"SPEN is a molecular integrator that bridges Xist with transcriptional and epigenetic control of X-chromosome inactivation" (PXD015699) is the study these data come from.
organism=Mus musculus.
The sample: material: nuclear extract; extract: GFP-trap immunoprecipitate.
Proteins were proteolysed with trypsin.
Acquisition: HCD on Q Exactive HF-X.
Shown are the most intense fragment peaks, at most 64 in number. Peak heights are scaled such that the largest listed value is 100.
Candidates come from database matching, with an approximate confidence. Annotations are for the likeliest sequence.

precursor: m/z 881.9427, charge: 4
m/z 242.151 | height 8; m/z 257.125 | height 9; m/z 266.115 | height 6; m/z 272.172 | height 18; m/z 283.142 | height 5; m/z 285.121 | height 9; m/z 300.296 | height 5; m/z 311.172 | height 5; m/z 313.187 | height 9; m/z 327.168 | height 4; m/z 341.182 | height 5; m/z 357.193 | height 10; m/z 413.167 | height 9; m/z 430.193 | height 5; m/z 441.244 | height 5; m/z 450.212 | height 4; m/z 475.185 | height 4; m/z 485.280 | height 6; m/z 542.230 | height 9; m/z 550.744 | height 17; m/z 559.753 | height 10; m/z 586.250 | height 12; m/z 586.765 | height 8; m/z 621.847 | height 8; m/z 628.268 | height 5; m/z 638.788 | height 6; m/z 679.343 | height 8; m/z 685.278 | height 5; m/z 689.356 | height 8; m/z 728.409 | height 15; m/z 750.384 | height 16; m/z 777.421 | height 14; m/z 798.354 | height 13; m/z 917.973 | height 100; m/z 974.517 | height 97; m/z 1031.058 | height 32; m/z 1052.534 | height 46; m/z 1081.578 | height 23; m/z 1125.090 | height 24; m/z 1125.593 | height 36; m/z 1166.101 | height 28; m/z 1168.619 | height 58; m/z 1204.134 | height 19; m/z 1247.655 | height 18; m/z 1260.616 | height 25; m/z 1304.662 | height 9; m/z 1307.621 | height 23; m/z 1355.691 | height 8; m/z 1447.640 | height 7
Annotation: {"y(2)": 272.172, "b(3)-18": 283.142, "y(5)-17^2": 313.187, "b(4)-17": 413.167, "b(4)": 430.193, "y(11)^2": 621.847, "b(6)-18": 628.268, "b(7)-18": 685.278, "y(13)^2": 728.409, "b(8)-18": 798.354, "y(16)^2": 917.973, "y(17)^2": 974.517, "y(18)^2": 1031.058, "y(19)^2": 1081.578, "y(20)^2": 1125.090, "y(20)^2 M+1": 1125.593, "y(21)^2": 1168.619, "y(22)^2": 1204.134, "y(23)^2": 1247.655, "y(24)^2": 1304.662, "b(15)-17": 1447.640}
Top candidate: QTAEESGITNSASSTLLSEYNVTNNSIALRTPR (strong, 90%)
PTMs: none | Molecular formula: C146H242N44O57 | Precursor error: +0.8 ppm | Intensity explained: 62% | Backbone bonds with an ion: 13 of 32 | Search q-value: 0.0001 | Residues the ladder does not order: Q1-E4, E5-T9, S18-Y20, N21-V22, T23-T31, P32-R33